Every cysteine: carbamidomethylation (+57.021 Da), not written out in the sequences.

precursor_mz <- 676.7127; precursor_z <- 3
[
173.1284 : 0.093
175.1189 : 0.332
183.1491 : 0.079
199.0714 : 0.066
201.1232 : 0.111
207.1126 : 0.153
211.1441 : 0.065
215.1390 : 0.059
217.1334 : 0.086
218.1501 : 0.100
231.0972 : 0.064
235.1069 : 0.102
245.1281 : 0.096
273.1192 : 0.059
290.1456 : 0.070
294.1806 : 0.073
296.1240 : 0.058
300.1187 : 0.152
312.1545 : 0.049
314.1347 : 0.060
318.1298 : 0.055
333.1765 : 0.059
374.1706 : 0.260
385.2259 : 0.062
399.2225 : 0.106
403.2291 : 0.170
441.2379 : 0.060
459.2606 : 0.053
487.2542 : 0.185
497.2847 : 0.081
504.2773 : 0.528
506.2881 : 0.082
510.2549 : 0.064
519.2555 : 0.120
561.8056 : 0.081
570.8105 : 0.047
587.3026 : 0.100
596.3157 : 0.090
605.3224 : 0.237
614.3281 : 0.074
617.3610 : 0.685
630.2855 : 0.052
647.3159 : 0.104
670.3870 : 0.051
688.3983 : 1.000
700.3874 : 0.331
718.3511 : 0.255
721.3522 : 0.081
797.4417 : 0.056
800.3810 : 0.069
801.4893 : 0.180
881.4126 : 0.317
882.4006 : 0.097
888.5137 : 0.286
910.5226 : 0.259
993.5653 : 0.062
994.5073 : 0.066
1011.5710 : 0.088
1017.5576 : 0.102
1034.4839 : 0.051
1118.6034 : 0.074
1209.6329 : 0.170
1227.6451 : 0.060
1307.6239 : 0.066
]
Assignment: LSEKELPLTESLALTIDR - 99%
Modifications: none
Calculated mass: 2027.1150 Da
Precursor error: +0.6 ppm
Intensity explained: 70%
Protein match: 2,3-bisphosphoglycerate-dependent phosphoglycerate mutase (gpmA, P62709)
Protein positions: 143-160
Species: Escherichia coli
Measured neutral mass: 2027.116 Da
Residues the ladder does not order: L1-S2, E3-E5
Labelled peaks: 173.1284 a2+; 175.1189 y1+; 183.1491 int(LP-CO); 201.1232 b2+; 211.1441 int(LP); 215.1390 int(LT); 231.0972 int(TE); 273.1192 y2-NH3+; 290.1456 y2+; 300.1187 int(TES-H2O); 312.1545 b3-H2O+; 318.1298 int(TES); 399.2225 b7++; 403.2291 y3+; 441.2379 b4-NH3+; 487.2542 y4-NH3+; 497.2847 b9-H2O++; 504.2773 y4+; 506.2881 b9++; 561.8056 b10-H2O++; 570.8105 b10++; 587.3026 b5+; 605.3224 b11-H2O++; 614.3281 b11++; 617.3610 y5+; 670.3870 y6-H2O+; 688.3983 y6+; 700.3874 b6+; 797.4417 b7+; 801.4893 y7+; 888.5137 y8+; 910.5226 b8+; 993.5653 b9-H2O+; 1011.5710 b9+; 1017.5576 y9+; 1118.6034 y10+; 1209.6329 b11-H2O+; 1227.6451 b11+

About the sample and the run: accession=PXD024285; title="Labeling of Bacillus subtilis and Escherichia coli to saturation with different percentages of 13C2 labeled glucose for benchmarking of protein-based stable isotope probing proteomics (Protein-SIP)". Species listed for the study: Escherichia coli and Bacillus subtilis subsp. subtilis 6051-HGW. The protein sample was treated with trypsin for digestion. Spectra were recorded on Q Exactive Plus using HCD fragmentation.